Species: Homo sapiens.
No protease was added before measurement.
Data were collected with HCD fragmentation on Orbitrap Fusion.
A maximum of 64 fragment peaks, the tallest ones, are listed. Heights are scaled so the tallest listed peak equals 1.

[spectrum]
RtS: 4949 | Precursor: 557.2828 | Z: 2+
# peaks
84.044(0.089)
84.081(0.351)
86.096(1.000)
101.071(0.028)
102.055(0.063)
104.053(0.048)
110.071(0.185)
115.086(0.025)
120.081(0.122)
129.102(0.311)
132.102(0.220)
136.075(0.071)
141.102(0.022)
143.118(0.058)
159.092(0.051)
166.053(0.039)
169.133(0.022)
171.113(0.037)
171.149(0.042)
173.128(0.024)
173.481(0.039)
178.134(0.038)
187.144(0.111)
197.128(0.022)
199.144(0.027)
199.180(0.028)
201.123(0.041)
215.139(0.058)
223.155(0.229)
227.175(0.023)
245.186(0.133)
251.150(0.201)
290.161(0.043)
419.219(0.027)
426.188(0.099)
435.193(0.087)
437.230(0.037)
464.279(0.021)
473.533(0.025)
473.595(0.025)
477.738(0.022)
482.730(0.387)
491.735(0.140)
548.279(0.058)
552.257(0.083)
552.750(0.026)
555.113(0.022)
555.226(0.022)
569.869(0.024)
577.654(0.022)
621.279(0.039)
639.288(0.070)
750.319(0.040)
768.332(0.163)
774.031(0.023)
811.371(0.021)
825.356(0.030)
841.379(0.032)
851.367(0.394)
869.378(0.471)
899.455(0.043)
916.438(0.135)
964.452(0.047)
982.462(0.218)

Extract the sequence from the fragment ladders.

Precursor: m/z 557.2828; charge: 2+; neutral mass: 1112.551 Da.

Reading from the N-terminal end, the b series starts at a proton (1.007):
b2 251.150: +250.143 = perhaps H + L/I (order unknown)
b3 437.230: +186.080 = W
b4 552.257: +115.027 = D
b5 639.288: +87.031 = S
b6 768.332: +129.044 = E
b7 869.378: +101.046 = T
b8 982.462: +113.084 = L/I
Going from the last b ion to the whole peptide (MH+ minus water): 113.09 = L/I

Together the steps give (250.143 Da)WDSETLL, with each open stretch written as its mass. Leu and Ile weigh the same, so both are written L.

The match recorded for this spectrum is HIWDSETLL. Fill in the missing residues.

250.143 Da is HI, whose residues add up to 250.143.
The peptide's calculated mass is 1112.550 Da.

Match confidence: very high, 99%
Peak labels: 132.102 [y1], 245.186 [y2], 251.150 [b2], 437.230 [b3], 552.257 [b4], 639.288 [b5], 768.332 [b6], 869.378 [b7], 435.193 [b7 2+], 982.462 [b8], 491.735 [b8 2+], 227.175 [y2-H2O], 419.219 [b3-H2O], 621.279 [b5-H2O], 750.319 [b6-H2O], 851.367 [b7-H2O], 426.188 [b7-H2O 2+], 964.452 [b8-H2O], 482.730 [b8-H2O 2+], 223.155 [a2], 841.379 [a7], 548.279 [precursor-H2O 2+], 187.144 [internal TL-CO], 197.128 [internal TL-H2O], 215.139 [internal TL], 84.044 [imm. E-H2O], 86.096 [imm. L/I], 102.055 [imm. E], 110.071 [imm. H], 159.092 [imm. W]